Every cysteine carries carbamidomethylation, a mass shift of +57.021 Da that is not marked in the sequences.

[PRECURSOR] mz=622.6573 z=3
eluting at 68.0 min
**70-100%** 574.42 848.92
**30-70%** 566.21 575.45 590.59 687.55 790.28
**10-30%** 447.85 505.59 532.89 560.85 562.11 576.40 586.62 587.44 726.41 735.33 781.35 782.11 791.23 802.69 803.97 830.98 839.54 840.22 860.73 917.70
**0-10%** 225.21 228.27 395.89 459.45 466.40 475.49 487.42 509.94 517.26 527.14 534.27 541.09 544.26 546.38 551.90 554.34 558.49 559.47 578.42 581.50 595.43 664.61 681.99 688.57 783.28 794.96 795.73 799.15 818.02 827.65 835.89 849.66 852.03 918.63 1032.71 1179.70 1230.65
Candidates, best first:
- GLVQHTPTDDDISNLLK [very strong]
Elemental formula: C80H132N22O29; Mass error: -1.6 ppm; Intensity explained: 62%; Bond coverage: 12 of 16; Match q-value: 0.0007; Taxon: Drosophila melanogaster; Measured neutral mass: 1864.950 Da; Residues the ladder does not order: G1-L2, H5-T6, P7-T8, N14-L15
Explained peaks: 487.42 -> y4, 574.42 -> y5 +S, 687.55 -> y6 +I, 802.69 -> y7 +D, 917.70 -> y8 +D, 459.45 -> y8^2+, 1032.71 -> y9 +D, 1230.65 -> y11 +PT, 735.33 -> y13^2+ +HT, 799.15 -> y14^2+ +Q, 848.92 -> y15^2+ +V, 566.21 -> y15^3+, 475.49 -> b9^2+, 532.89 -> b10^2+ +D, 1179.70 -> b11 +D, 590.59 -> b11^2+, 803.97 -> b15^2+, 860.73 -> b16^2+ +L, 558.49 -> y10-H2O^2+, 790.28 -> y14-H2O^2+, 839.54 -> y15-H2O^2+, 466.40 -> b9-H2O^2+, 581.50 -> b11-H2O^2+, 794.96 -> b15-H2O^2+, 517.26 -> y9^2+ or b5-H2O, 575.45 -> y5 isotope, 688.57 -> y6 isotope, 918.63 -> y8 isotope

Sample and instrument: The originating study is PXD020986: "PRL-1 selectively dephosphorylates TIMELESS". The sample under study is from Drosophila melanogaster. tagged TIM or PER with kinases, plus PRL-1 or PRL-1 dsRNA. Conditions of this sample: strain: S2; material: cells, immunoprecipitated gel band. Digested with trypsin. The spectra come from LTQ Orbitrap Elite, and fragmentation was by CID. Fragment m/z values are accurate only to about 0.5.